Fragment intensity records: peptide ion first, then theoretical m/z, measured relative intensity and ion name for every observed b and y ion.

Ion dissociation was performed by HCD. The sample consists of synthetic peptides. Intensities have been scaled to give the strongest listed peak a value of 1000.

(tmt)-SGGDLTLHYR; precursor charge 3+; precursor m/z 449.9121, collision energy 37
175.12 = 230 (y1); 238.12 = 220 (y3^2+); 294.67 = 40 (y4^2+); 317.20 = 30 (b1); 338.18 = 190 (y2); 345.19 = 30 (y5^2+);
374.22 = 30 (b2); 431.25 = 110 (b3); 475.24 = 380 (y3); 546.27 = 1000 (b4); 588.33 = 240 (y4); 659.36 = 180 (b5);
689.37 = 160 (y5); 760.40 = 100 (b6); 802.46 = 10 (y6); 873.49 = 10 (b7); 1031.53 = 10 (y9)

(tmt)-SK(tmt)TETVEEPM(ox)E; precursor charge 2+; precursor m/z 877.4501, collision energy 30
295.10 = 120 (y2); 392.15 = 1000 (y3); 503.30 = 60 (b5^2+); 521.19 = 20 (y4); 552.84 = 100 (b6^2+); 617.36 = 230 (b7^2+);
674.46 = 20 (b2); 681.88 = 610 (b8^2+); 730.41 = 180 (b9^2+); 775.51 = 10 (b3); 803.92 = 100 (b10^2+); 904.55 = 50 (b4);
1005.60 = 50 (b5); 1104.67 = 80 (b6); 1233.71 = 100 (b7); 1362.75 = 280 (b8)

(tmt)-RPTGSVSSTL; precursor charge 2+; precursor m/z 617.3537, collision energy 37
132.10 = 230 (y1); 233.15 = 760 (y2); 320.18 = 50 (y3); 364.72 = 240 (b5^2+); 386.27 = 270 (b1); 407.21 = 20 (y4);
414.25 = 290 (b6^2+); 457.77 = 830 (b7^2+); 501.28 = 1000 (b8^2+); 551.81 = 770 (b9^2+); 641.39 = 20 (b4); 728.43 = 120 (b5);
827.49 = 220 (b6); 848.44 = 50 (y9); 914.53 = 230 (b7); 1001.56 = 210 (b8); 1102.61 = 70 (b9)

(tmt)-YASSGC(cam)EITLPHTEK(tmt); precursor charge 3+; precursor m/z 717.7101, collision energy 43
372.22 = 210 (y4^2+); 376.28 = 520 (y1); 393.23 = 270 (b1); 420.74 = 60 (y5^2+); 464.27 = 280 (b2); 505.32 = 410 (y2);
551.30 = 270 (b3); 606.37 = 1000 (y3); 638.33 = 250 (b4); 695.36 = 430 (b5); 743.42 = 270 (y4); 840.48 = 520 (y5);
855.39 = 360 (b6); 984.43 = 910 (b7); 1054.61 = 20 (y7); 1097.51 = 170 (b8); 1198.56 = 100 (b9)

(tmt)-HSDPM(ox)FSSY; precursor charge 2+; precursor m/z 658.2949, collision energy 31
182.08 = 110 (y1); 269.11 = 140 (y2); 333.67 = 330 (b4^2+); 356.15 = 20 (y3); 367.23 = 50 (b1); 407.19 = 1000 (b5^2+);
454.26 = 40 (b2); 480.73 = 130 (b6^2+); 524.24 = 50 (b7^2+); 567.76 = 20 (b8^2+); 569.29 = 780 (b3); 666.34 = 80 (b4);
747.30 = 40 (y6); 813.38 = 310 (b5); 960.44 = 110 (b6); 1047.48 = 40 (b7)

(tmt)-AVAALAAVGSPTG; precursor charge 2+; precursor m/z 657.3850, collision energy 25
177.09 = 30 (y2); 274.14 = 1000 (y3); 361.17 = 100 (y4); 400.28 = 10 (b2); 418.19 = 60 (y5); 471.31 = 10 (b3);
517.26 = 60 (y6); 542.35 = 50 (b4); 588.30 = 10 (y7); 655.43 = 110 (b5); 726.47 = 170 (b6); 797.51 = 330 (b7);
896.58 = 270 (b8); 953.60 = 130 (b9); 1040.63 = 370 (b10)

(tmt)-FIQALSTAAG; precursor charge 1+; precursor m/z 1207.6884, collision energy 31
377.24 = 430 (b1); 490.32 = 480 (b2); 618.38 = 800 (b3); 689.42 = 1000 (b4); 802.50 = 770 (b5); 889.53 = 410 (b6);
990.58 = 240 (b7); 1061.62 = 270 (b8); 1132.66 = 280 (b9)

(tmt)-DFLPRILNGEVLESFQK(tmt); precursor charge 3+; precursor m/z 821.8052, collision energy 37
345.20 = 667 (b1); 376.28 = 1000 (y1); 429.76 = 267 (b5^2+); 492.27 = 333 (b2); 504.33 = 667 (y2); 599.86 = 67 (b8^2+);
605.35 = 733 (b3); 628.37 = 67 (b9^2+); 651.40 = 400 (y3); 692.89 = 733 (b10^2+); 738.43 = 800 (y4); 742.43 = 333 (b11^2+);
798.97 = 267 (b12^2+); 863.49 = 267 (b13^2+); 867.48 = 467 (y5); 907.01 = 133 (b14^2+); 980.56 = 333 (y6); 1060.11 = 133 (y16^2+);
1079.63 = 133 (y7); 1384.78 = 67 (b10)

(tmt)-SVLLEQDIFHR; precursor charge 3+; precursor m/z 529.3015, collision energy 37
156.59 = 10 (y2^2+); 175.12 = 140 (y1); 230.13 = 20 (y3^2+); 286.67 = 10 (y4^2+); 312.18 = 90 (y2); 317.20 = 70 (b1);
416.27 = 450 (b2); 459.25 = 260 (y3); 529.35 = 1000 (b3); 572.33 = 250 (y4); 642.44 = 430 (b4); 687.36 = 290 (y5);
771.48 = 200 (b5); 815.42 = 200 (y6); 899.54 = 10 (b6); 944.46 = 140 (y7); 1014.57 = 90 (b7); 1057.54 = 30 (y8)

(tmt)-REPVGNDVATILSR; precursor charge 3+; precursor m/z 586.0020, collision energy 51
175.12 = 390 (y1); 193.64 = 200 (b1^2+); 244.66 = 50 (y4^2+); 258.16 = 70 (b2^2+); 262.15 = 110 (y2); 306.69 = 90 (b3^2+);
356.22 = 30 (b4^2+); 375.24 = 120 (y3); 384.73 = 60 (b5^2+); 386.27 = 120 (b1); 441.75 = 140 (b6^2+); 488.32 = 90 (y4);
499.27 = 1000 (b7^2+); 515.31 = 60 (b2); 548.80 = 80 (b8^2+); 584.32 = 50 (b9^2+); 589.37 = 100 (y5); 612.37 = 20 (b3);
660.40 = 160 (y6); 711.44 = 20 (b4); 759.47 = 70 (y7); 874.50 = 10 (y8); 882.50 = 40 (b6); 997.53 = 100 (b7);
1045.56 = 20 (y10); 1096.59 = 10 (b8); 1241.68 = 10 (y12)

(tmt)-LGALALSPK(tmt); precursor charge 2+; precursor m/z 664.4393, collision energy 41
343.25 = 240 (b1); 376.28 = 240 (y1); 400.28 = 270 (b2); 471.31 = 520 (b3); 473.33 = 1000 (y2); 560.36 = 360 (y3);
584.40 = 480 (b4); 673.44 = 140 (y4); 744.48 = 170 (y5); 768.52 = 290 (b6); 855.55 = 220 (b7); 857.57 = 50 (y6);
928.60 = 20 (y7); 985.62 = 100 (y8)